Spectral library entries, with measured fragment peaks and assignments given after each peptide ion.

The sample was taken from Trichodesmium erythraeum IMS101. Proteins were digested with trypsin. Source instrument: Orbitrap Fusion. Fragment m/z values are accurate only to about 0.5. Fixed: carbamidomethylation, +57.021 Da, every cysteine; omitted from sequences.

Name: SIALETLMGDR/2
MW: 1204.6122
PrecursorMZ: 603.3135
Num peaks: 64
127.98 6
135.98 11
157.03 16 y(1)-H2O
158.07 8
173.09 100 a(2)
174.09 9
175.04 20 y(1)
185.04 15
201.02 44 b(2)
202.04 7
213.03 6
232.10 20
233.12 35
243.00 5
261.09 16
271.73 5
272.08 40 b(3)
273.04 8
284.05 4
314.07 7
318.15 5
329.10 5 y(3)-H2O
330.06 15 y(3)-NH3
339.12 4
344.08 7
347.06 23 y(3)
357.17 7 a(4)
385.19 5 b(4)
397.17 4
415.04 5
431.18 9
457.09 5
461.10 10 y(4)-NH3
478.11 18 y(4)
528.18 7
575.19 8
588.17 5
590.23 4
591.19 24 y(5)
592.24 7 y(5) isotope
597.24 5 b(6)-H2O
648.25 5
662.24 22
663.23 9
692.23 47 y(6)
693.24 16 y(6) isotope
775.37 8
776.33 9
803.33 15 y(7)-H2O
804.42 5 y(7)-H2O isotope
821.24 75 y(7)
822.32 29 y(7) isotope
823.12 6
832.36 48
833.37 12
934.34 38 y(8)
935.37 16 y(8) isotope
945.44 26
946.37 11
987.36 5 y(9)-H2O
988.43 5
1005.38 87 y(9)
1006.35 42 y(9) isotope
1007.45 8
Posterior probability: 0.99

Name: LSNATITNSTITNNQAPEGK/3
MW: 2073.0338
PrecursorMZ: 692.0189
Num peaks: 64
186.07 6 y(2)-H2O
187.12 14 y(2)-NH3
204.09 29 y(2)
215.08 6
227.02 7
230.01 7
269.02 7
273.08 7
284.09 7
285.07 6
287.14 6 a(3)
315.10 8
338.07 5
339.05 6
340.10 6
357.11 8
386.10 11 b(4)
412.22 13 y(4)-H2O
424.14 6
428.18 5
430.19 100 y(4)
431.18 19 y(4) isotope
452.15 7
465.21 6
469.12 17 b(5)-H2O
470.19 12
481.23 6
483.19 7 y(5)-H2O
487.12 9 b(5)
499.19 10
501.17 25 y(5)
502.18 6
512.15 8
529.22 10
552.97 8
564.22 6
565.23 6
566.19 6
571.19 8
582.24 21 b(6)-H2O
583.27 11
588.23 6
600.33 9 b(6) or b(12)-H2O 2+
612.26 12 y(6)-NH3
616.09 6
629.31 7 y(6)
636.78 9
710.28 8
710.83 7
726.22 8 y(7)-NH3
729.79 6
743.35 17 y(7)
766.31 7
795.28 6
840.30 6 y(8)-NH3
857.34 17 y(8)
884.47 8 b(9)-H2O
910.36 6
958.40 26 y(9)
959.41 17 y(9) isotope
1054.39 8
1071.44 9 y(10)
1072.40 6 y(10) isotope
1172.51 11 y(11)
Posterior probability: 0.99

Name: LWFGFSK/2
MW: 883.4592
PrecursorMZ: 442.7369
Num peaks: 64
129.09 18 y(1)-H2O
130.17 16
135.99 7
137.08 7
141.03 100
142.10 7
147.09 12 y(1)
159.07 43 imm(W)
170.00 14
173.12 6
177.08 6
187.08 30
205.02 20
206.98 9
216.02 9 y(2)-H2O
227.04 21
228.07 11
233.76 11
234.11 55 y(2)
235.10 14
253.07 9
255.15 7
268.96 14
270.07 8
272.07 54 a(2)
273.06 14
274.05 7
289.13 14
291.99 9
295.01 8
300.04 14 b(2)
300.92 7
306.11 9
307.10 12
308.27 7
316.17 6
317.20 7
334.00 7
352.07 17
363.66 6
380.08 15
381.10 25 y(3)
382.08 9 y(3) isotope
389.14 7
391.11 12
392.05 9
397.14 7
401.01 7
407.00 8
421.07 17 y(4)-NH3
424.07 7
425.20 17
438.14 51 y(4)
439.06 17 y(4) isotope
493.18 8
567.24 10 y(5)-H2O
585.16 93 y(5)
585.54 12
586.18 31
586.64 9
682.93 7
771.37 21 y(6)
772.06 11
772.39 9
Posterior probability: 0.99

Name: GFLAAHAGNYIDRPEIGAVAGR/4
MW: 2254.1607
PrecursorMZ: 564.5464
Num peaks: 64
129.03 30
130.11 11
136.08 12 imm(Y)
159.04 20
175.07 11 y(1)
177.07 61 a(2)
178.06 8
185.07 9
205.07 14 b(2)
209.05 26
280.04 13
303.16 10 y(3)
373.16 14
402.16 10 y(4)
444.25 8
513.22 28
513.73 18
514.24 10
518.00 10
530.20 13 y(6) or y(15) 3+
568.25 11
570.68 24
571.19 9 y(11) 2+
593.35 9
599.22 34
599.65 57 y(17) 3+
600.18 11
623.06 30
623.52 11
626.28 9
627.28 27 y(12) 2+
627.78 10
643.32 8 y(7)
646.92 15
683.20 9
684.51 14
685.10 11
708.81 8 y(13) 2+
709.30 13
713.28 9
719.26 8
730.86 12
731.38 8
732.36 9
765.79 9
794.28 77 y(15) 2+
794.78 63
795.28 21
795.75 11
803.30 10
829.83 100 y(16) 2+
830.31 99
830.80 38
831.33 9
865.42 14
865.91 14
869.38 17 y(9)
870.38 9 y(9) isotope
885.40 12
886.34 14
887.36 9
898.39 10
898.85 13 y(17) 2+
934.47 11
Posterior probability: 0.99

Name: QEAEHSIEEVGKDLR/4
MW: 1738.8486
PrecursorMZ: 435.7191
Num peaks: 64
129.14 28
130.10 9
135.98 10
155.00 9
157.01 24 y(1)-H2O
173.09 18
175.11 19 y(1)
183.08 11
185.13 11
201.04 15
204.11 17
213.03 11
229.13 10
241.09 14
269.06 9
275.14 9
283.02 11
288.08 79 y(2)
289.12 23
294.71 10
324.15 11
325.04 10
332.12 16
338.10 9
339.09 14
341.07 11
357.11 8
361.36 9
380.53 13
395.23 12
396.19 10
399.11 10
403.10 53 y(3)
410.21 15
411.17 10
425.11 9
428.37 18
431.77 10
440.08 17 b(4)-H2O
451.15 11
452.22 19
454.27 15
500.24 13
510.07 9
523.31 46
524.26 17
531.18 9 y(4)
555.39 9
557.21 27
571.22 10 y(5)-NH3
578.16 9 b(5)-NH3
588.20 35 y(5)
588.54 16
589.28 32
590.26 12
604.23 11
636.36 13
654.20 10 a(6)
672.23 23
673.27 12
687.35 13 y(6)
743.31 99
744.36 100
772.29 9
Posterior probability: 0.99